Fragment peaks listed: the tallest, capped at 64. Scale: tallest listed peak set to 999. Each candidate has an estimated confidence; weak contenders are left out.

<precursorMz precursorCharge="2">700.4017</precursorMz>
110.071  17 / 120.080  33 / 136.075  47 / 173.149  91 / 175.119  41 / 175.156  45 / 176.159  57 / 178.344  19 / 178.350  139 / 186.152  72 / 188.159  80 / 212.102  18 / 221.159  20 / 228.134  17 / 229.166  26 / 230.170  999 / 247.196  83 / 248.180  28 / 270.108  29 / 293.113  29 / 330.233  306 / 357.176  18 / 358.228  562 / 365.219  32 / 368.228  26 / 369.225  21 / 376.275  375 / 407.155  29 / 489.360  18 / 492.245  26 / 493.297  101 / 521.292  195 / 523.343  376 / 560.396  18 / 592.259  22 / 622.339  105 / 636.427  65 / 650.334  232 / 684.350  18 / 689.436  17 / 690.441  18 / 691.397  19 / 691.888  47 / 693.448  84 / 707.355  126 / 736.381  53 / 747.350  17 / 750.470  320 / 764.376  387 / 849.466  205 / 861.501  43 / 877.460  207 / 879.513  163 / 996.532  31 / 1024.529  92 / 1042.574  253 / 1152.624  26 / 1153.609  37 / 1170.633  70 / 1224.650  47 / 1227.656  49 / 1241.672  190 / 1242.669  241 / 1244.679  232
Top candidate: [TMT6plex]-QYEGGIFK[TMT6plex]
Conf.: 99%
Other possibilities: nothing close
Formula: C60[13C]8H104N12[15N]2O17 | Monoisotopic mass: 1398.7913 Da | Precursor error: -1.7 ppm | Matched intensity: 75%
Fragment annotation:
* 120.080 = F immonium
* 136.075 = Y immonium
* 228.134 = internal GGI
* 230.170 = tag ion
* 293.113 = internal YE
* 330.233 = a1
* 357.176 = internal EGGI
* 358.228 = b1
* 376.275 = y1
* 407.155 = internal YEGG
* 493.297 = a2
* 521.292 = b2
* 523.343 = y2
* 622.339 = a3
* 636.427 = y3
* 650.334 = b3
* 691.397 = parent-H2O++
* 691.888 = parent-NH3++
* 693.448 = y4
* 707.355 = b4
* 736.381 = a5
* 747.350 = b5-NH3
* 750.470 = y5
* 764.376 = b5
* 849.466 = a6
* 861.501 = y6-H2O
* 877.460 = b6
* 879.513 = y6
* 996.532 = a7
* 1024.529 = b7
* 1042.574 = y7

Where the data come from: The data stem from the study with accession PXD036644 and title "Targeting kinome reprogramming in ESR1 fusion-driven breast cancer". Species listed for the study: Homo sapiens and Mus musculus. Sample details: material: patient-derived xenograft tumor; clinical group: ER-positive breast cancer; fraction: 05. The digesting enzyme was trypsin. Spectra were recorded on LTQ Orbitrap using HCD fragmentation.